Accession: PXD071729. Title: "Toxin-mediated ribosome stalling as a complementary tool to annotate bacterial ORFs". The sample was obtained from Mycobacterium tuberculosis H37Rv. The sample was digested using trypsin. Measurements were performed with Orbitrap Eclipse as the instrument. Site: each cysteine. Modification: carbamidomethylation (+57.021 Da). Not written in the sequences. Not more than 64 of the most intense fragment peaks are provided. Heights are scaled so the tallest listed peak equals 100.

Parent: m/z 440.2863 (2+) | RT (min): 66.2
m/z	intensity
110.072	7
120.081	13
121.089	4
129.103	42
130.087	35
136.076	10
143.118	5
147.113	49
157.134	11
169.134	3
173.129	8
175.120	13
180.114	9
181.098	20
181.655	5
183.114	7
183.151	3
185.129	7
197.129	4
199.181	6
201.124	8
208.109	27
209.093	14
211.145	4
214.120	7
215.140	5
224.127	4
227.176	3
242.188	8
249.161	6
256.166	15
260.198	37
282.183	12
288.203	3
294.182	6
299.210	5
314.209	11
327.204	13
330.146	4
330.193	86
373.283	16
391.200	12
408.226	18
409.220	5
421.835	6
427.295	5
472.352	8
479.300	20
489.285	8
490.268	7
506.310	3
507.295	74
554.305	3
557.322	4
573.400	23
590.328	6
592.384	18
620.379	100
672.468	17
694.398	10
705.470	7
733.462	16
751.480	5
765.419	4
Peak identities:
ion	m/z
y(1)	147.113
y(2)	260.198
y(6)	751.480
b(5)	620.379
b(6)	733.462
y(1)-H2O	129.103
y(1)-NH3	130.087
y(2)-H2O	242.188
b(2)-NH3	211.145
a(5)	592.384
a(6)	705.470
immonium Y	136.076
Plausible peptides:
1. KVKTYLK (0.80)